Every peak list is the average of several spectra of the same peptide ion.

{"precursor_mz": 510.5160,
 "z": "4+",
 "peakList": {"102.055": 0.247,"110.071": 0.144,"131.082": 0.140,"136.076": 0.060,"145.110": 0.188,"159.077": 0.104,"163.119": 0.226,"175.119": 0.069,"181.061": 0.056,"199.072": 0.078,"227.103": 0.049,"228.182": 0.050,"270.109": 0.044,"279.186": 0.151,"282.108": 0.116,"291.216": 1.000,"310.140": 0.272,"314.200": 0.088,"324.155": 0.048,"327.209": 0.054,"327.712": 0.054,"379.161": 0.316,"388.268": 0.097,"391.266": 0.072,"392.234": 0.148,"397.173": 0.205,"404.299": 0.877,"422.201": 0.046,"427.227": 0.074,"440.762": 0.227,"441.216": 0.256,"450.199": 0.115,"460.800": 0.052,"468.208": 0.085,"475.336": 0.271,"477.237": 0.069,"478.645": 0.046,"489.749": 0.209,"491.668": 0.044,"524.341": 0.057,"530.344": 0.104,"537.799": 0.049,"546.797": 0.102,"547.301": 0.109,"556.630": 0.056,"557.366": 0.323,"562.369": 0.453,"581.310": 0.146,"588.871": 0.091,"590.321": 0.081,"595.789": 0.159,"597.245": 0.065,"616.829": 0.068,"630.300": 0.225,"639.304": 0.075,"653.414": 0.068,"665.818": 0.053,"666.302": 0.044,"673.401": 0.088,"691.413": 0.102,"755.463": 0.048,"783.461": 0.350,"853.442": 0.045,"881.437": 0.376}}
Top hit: [iTRAQ4plex]-K[iTRAQ4plex]AS[Phospho]PEPPDSAESALK[iTRAQ4plex]
ID confidence: 0.99
Competing matches: none
PTMs: an iTRAQ 4-plex tag on the N-terminus, an iTRAQ 4-plex tag on K1, phosphorylation on S3 and an iTRAQ 4-plex tag on K15 | Taxon: Mus musculus | Residues the ladder does not order: K1-E5, P7-D8
Fragment assignments: 291.22 is y1; 404.30 is y2; 562.37 is y4; 881.44 is b5; 783.46 is b5-H3PO4; 557.37 is b3-H3PO4; 310.14 is int PPD; 475.34 is y3; 102.06 is Imm-E; 440.76 is b6-H3PO4 2+; 630.30 is b9-H2O 2+; 489.75 is b6 2+; 397.17 is int PPDS; 145.11 is cleaved tag; 595.79 is b8 2+; 279.19 is b3-H3PO4 2+; 392.23 is b5-H3PO4 2+; 131.08 is int SA-CO; 547.30 is b8-H3PO4 2+ iso1; 159.08 is int SA; 546.80 is b8-H3PO4 2+; 691.41 is y5; 673.40 is y5-H2O; 468.21 is int PPDSA; 590.32 is b9-H3PO4 2+; 639.30 is b9 2+; 597.25 is int PPDSAE; 327.71 is b4-H3PO4 2+; 665.82 is b10-H2O 2+; 227.10 is int PE; 324.16 is int PEP; 853.44 is a5

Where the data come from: Sample: Mus musculus. Precursors were fragmented using HCD.